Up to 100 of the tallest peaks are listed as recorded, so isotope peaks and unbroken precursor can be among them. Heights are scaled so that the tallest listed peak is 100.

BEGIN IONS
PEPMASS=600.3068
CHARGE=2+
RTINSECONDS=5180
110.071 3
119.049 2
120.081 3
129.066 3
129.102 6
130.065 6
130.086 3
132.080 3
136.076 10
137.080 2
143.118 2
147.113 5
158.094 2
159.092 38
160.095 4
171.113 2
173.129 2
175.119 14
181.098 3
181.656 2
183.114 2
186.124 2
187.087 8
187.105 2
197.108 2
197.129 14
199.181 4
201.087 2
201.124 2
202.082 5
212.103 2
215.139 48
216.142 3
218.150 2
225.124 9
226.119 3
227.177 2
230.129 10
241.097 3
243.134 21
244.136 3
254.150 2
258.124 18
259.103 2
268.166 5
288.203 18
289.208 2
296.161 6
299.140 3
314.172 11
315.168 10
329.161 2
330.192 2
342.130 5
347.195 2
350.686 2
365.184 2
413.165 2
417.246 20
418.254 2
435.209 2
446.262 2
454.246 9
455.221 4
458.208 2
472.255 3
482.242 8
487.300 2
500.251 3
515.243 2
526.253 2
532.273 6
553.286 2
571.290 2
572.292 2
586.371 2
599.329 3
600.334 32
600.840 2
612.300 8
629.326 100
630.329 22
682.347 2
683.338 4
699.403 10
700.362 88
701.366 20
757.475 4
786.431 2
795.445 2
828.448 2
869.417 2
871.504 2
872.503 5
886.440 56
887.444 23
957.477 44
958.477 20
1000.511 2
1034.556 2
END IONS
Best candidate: ELAWAPDEIR, confident, 99%
PTMs: none; Molecular formula: C54H82N14O17; Precursor mass error: +0.7 ppm; Share of listed intensity explained: 75%; Protein: Malate synthase G (glcB, P9WK17); Protein positions: 586-595; Measured neutral mass: 1198.599 Da; Order not fixed by the main ion series: E1-L2
Peak identities:
* 158.094 = y1-NH3
* 159.092 = immonium W
* 160.095 = immonium W isotope
* 175.119 = y1
* 215.139 = a2
* 216.142 = a2 isotope
* 225.124 = b2-H2O
* 230.129 = internal AW-CO
* 243.134 = b2
* 244.136 = b2 isotope
* 258.124 = internal AW
* 288.203 = y2
* 289.208 = y2 isotope
* 296.161 = b3-H2O
* 314.172 = b3
* 315.168 = y5²⁺
* 329.161 = internal AWA
* 342.130 = internal PDE
* 350.686 = y6²⁺
* 413.165 = internal APDE
* 417.246 = y3
* 435.209 = y7-NH3²⁺
* 472.255 = a4
* 482.242 = b4-H2O
* 500.251 = b4
* 515.243 = y4-NH3
* 532.273 = y4
* 571.290 = b5
* 612.300 = y5-NH3
* 629.326 = y5
* 630.329 = y5 isotope
* 682.347 = y6-H2O
* 683.338 = y6-NH3
* 700.362 = y6
* 701.366 = y6 isotope
* 869.417 = y7-NH3
* 886.440 = y7
* 887.444 = y7 isotope
* 957.477 = y8
* 958.477 = y8 isotope

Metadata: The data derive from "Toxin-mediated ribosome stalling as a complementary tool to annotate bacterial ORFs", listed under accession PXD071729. The material is from Mycobacterium tuberculosis H37Rv. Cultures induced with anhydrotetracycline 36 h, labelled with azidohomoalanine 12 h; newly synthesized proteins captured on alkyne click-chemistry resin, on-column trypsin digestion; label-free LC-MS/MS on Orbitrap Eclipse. enzyme=trypsin. Analysis was carried out on Orbitrap Eclipse.